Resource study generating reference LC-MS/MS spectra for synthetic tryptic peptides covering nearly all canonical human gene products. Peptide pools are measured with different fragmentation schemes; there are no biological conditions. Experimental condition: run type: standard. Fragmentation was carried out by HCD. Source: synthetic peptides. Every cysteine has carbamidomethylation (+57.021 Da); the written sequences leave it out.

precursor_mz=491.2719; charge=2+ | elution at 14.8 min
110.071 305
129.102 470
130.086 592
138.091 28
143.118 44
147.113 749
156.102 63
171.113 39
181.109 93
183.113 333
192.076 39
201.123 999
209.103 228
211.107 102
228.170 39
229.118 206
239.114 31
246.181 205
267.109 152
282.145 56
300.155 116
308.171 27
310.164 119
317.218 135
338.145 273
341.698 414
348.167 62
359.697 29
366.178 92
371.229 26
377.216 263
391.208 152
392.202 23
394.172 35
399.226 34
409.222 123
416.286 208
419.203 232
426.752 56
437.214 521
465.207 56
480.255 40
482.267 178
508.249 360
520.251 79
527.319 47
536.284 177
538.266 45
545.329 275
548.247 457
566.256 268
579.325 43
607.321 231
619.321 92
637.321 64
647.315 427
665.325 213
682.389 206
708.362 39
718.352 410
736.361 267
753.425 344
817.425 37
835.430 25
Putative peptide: EVAHEVAVK (prob. 0.99)
Modifications: none | Molecular formula: C43H72N12O14 | Precursor mass error: +0.2 ppm | Intensity explained: 83% | Precursor neutral mass: 980.529 Da | Residues whose order the peaks leave open: none
Assigned peaks:
110.071 305 immonium H
129.102 470 y1-H2O
130.086 592 y1-NH3
138.091 28 unassigned
143.118 44 VA-CO internal
147.113 749 y1
156.102 63 unassigned
171.113 39 VA internal
181.109 93 AH-CO internal
183.113 333 unassigned
192.076 39 unassigned
201.123 999 a2
209.103 228 AH internal
211.107 102 b2-H2O
228.170 39 y2-H2O
229.118 206 b2
239.114 31 HE-CO internal
246.181 205 y2
267.109 152 HE internal
282.145 56 b3-H2O
300.155 116 b3
308.171 27 VAH internal
310.164 119 unassigned
317.218 135 y3
338.145 273 AHE internal
341.698 414 y6^2
348.167 62 HEV-H2O internal
359.697 29 unassigned
366.178 92 HEV internal
371.229 26 unassigned
377.216 263 y7^2
391.208 152 unassigned
392.202 23 unassigned
394.172 35 unassigned
399.226 34 EVAV internal
409.222 123 a4
416.286 208 y4
419.203 232 b4-H2O
426.752 56 y8^2
437.214 521 b4
465.207 56 unassigned
480.255 40 unassigned
482.267 178 p-H2O^2
508.249 360 unassigned
520.251 79 unassigned
527.319 47 y5-H2O
536.284 177 unassigned
538.266 45 a5
545.329 275 y5
548.247 457 b5-H2O
566.256 268 b5
579.325 43 unassigned
607.321 231 unassigned
619.321 92 unassigned
637.321 64 unassigned
647.315 427 b6-H2O
665.325 213 b6
682.389 206 y6
708.362 39 unassigned
718.352 410 b7-H2O
736.361 267 b7
753.425 344 y7
817.425 37 b8-H2O
835.430 25 b8